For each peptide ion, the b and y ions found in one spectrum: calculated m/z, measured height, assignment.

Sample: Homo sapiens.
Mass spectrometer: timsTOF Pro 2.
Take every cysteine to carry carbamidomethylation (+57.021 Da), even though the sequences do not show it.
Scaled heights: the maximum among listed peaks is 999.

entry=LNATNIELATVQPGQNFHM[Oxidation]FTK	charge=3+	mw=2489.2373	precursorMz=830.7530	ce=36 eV
(228.134) 408 "b2"
(248.160) 758 "y2"
(299.171) 575 "b3"
(400.219) 308 "b4"
(514.262) 591 "b5"
(542.264) 466 "y4"
(611.787) 699 "y10^2+"
(627.346) 575 "b6"
(675.817) 633 "y11^2+"
(679.323) 291 "y5"
(725.351) 250 "y12^2+"
(756.389) 325 "b7"
(775.875) 716 "y13^2+"
(811.393) 999 "y14^2+"
(826.392) 516 "y6"
(867.935) 791 "y15^2+"
(869.473) 433 "b8"
(932.457) 874 "y16^2+"
(940.435) 300 "y7"
(940.510) 500 "b9"
(988.999) 708 "y17^2+"
(1041.557) 333 "b10"
(1046.020) 233 "y18^2+"
(1068.493) 375 "y8"
(1096.544) 541 "y19^2+"
(1132.062) 749 "y20^2+"
(1140.626) 83 "b11"
(1172.573) 341 "b21^2+"
(1189.084) 316 "y21^2+"
(1222.567) 216 "y10"
(1268.684) 375 "b12"
(1350.626) 208 "y11"
(1550.742) 433 "y13"

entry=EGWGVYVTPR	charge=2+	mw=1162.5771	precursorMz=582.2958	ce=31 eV
(373.151) 310 "b3"
(373.219) 441 "y3"
(430.172) 455 "b4"
(472.288) 675 "y4"
(529.241) 441 "b5"
(635.351) 999 "y5"
(692.304) 262 "b6"
(734.420) 386 "y6"
(791.372) 186 "b7"
(791.441) 586 "y7"
(892.420) 400 "b8"
(977.520) 138 "y8"
(1034.542) 179 "y9"

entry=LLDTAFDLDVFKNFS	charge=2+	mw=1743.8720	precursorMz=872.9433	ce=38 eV
(227.175) 999 "b2"
(367.161) 240 "y3"
(443.250) 829 "b4"
(495.256) 230 "y4"
(514.287) 440 "b5"
(642.325) 460 "y5"
(661.356) 569 "b6"
(741.393) 110 "y6"
(776.383) 649 "b7"
(856.420) 959 "y7"
(889.467) 320 "b8"
(1004.494) 639 "b9"
(1084.531) 460 "y9"
(1103.562) 420 "b10"
(1231.599) 500 "y10"
(1250.630) 759 "b11"
(1302.636) 100 "y11"
(1378.725) 519 "b12"
(1492.768) 100 "b13"
(1518.711) 290 "y13"

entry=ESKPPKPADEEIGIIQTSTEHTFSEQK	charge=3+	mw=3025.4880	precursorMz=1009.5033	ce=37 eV
(345.177) 787 "b3"
(689.846) 552 "b13^2+"
(802.930) 529 "b15^2+"
(866.959) 987 "b16^2+"
(876.421) 329 "y7"
(909.965) 505 "y16^2+"
(950.494) 458 "b9"
(1011.523) 658 "b19^2+"
(1193.543) 247 "y10"
(1376.669) 999 "b25^2+"
(1440.698) 517 "b26^2+"

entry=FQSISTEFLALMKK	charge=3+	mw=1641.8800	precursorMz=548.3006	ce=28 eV
(276.134) 270 "b2"
(363.166) 608 "b3"
(406.248) 323 "y3"
(425.765) 466 "y7^2+"
(490.286) 533 "y8^2+"
(519.332) 210 "y4"
(584.326) 706 "y10^2+"
(590.369) 511 "y5"
(640.868) 751 "y11^2+"
(664.330) 270 "b6"
(684.384) 406 "y12^2+"
(703.453) 999 "y6"
(748.895) 436 "b13^2+"
(793.373) 75 "b7"
(850.522) 346 "y7"
(979.565) 346 "y8"
(1053.525) 473 "b9"
(1080.612) 330 "y9"
(1167.644) 270 "y10"

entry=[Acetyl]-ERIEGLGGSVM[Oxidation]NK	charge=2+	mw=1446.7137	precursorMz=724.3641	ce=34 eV
(441.246) 225 "b3"
(570.288) 766 "b4"
(627.310) 834 "b5"
(708.334) 315 "y7"
(740.394) 999 "b6"
(821.419) 285 "y8"
(878.440) 488 "y9"
(1007.483) 413 "y10"
(1040.537) 458 "b10"

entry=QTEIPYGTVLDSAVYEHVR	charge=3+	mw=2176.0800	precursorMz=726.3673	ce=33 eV
(359.156) 131 "b3"
(411.246) 250 "y3"
(472.240) 73 "b4"
(480.749) 107 "y8^2+"
(540.289) 104 "y4"
(569.293) 338 "b5"
(594.804) 216 "y10^2+"
(644.338) 134 "y11^2+"
(694.862) 155 "y12^2+"
(703.352) 457 "y5"
(723.373) 420 "y13^2+"
(732.356) 85 "b6"
(789.378) 177 "b7"
(802.421) 341 "y6"
(804.904) 259 "y14^2+"
(853.431) 999 "y15^2+"
(873.458) 268 "y7"
(890.425) 82 "b8"
(909.973) 295 "y16^2+"
(960.490) 277 "y8"
(974.494) 116 "y17^2+"
(989.494) 110 "b9"
(1025.018) 256 "y18^2+"
(1075.517) 244 "y9"
(1102.578) 30 "b10"
(1188.601) 107 "y10"
(1388.717) 104 "y12"
(1445.738) 37 "y13"

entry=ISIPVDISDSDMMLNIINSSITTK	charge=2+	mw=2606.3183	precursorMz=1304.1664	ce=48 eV
(248.160) 999 "y2"
(349.208) 524 "y3"
(510.329) 257 "b5"
(549.324) 277 "y5"
(625.356) 663 "b6"
(636.356) 554 "y6"
(738.440) 524 "b7"
(750.399) 633 "y7"
(825.472) 544 "b8"
(863.483) 317 "y8"
(940.499) 139 "b9"
(976.567) 218 "y9"
(1090.610) 544 "y10"
(1142.558) 287 "b11"
(1203.694) 594 "y11"

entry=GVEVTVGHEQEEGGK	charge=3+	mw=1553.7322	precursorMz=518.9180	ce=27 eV
(485.715) 333 "y9^2+"
(535.249) 463 "y10^2+"
(585.773) 999 "y11^2+"
(635.307) 72 "y12^2+"
(647.299) 297 "y6"
(699.828) 854 "y13^2+"
(776.342) 456 "y7"
(913.401) 376 "y8"
(970.422) 246 "y9"
(1069.491) 369 "y10"
(1170.539) 405 "y11"

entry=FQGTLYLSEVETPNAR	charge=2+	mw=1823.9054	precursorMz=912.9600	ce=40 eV
(333.156) 985 "b3"
(434.203) 583 "b4"
(457.252) 943 "y4"
(547.287) 999 "b5"
(558.299) 652 "y5"
(687.342) 721 "y6"
(710.351) 513 "b6"
(786.410) 513 "y7"
(915.453) 680 "y8"
(1002.485) 541 "y9"
(1039.510) 652 "b9"
(1115.569) 291 "y10"
(1278.632) 999 "y11"
(1391.717) 611 "y12"
(1549.786) 153 "y14"

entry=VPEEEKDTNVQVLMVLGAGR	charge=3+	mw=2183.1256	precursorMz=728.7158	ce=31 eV
(303.178) 438 "y3"
(360.199) 638 "y4"
(473.283) 346 "y5"
(521.738) 461 "b9^2+"
(522.305) 784 "y10^2+"
(571.272) 699 "b10^2+"
(571.839) 353 "y11^2+"
(572.352) 423 "y6"
(584.256) 622 "b5"
(635.302) 999 "b11^2+"
(684.836) 684 "b12^2+"
(703.392) 546 "y7"
(741.378) 561 "b13^2+"
(800.946) 453 "y15^2+"
(806.898) 461 "b14^2+"
(816.476) 246 "y8"
(856.432) 415 "b15^2+"
(912.974) 415 "b16^2+"
(915.544) 430 "y9"
(928.426) 323 "b8"
(929.988) 492 "y17^2+"
(941.485) 538 "b17^2+"
(994.510) 607 "y18^2+"
(1042.469) 430 "b9"
(1043.603) 200 "y10"
(1141.537) 384 "b10"
(1269.596) 223 "b11"
(1368.664) 307 "b12"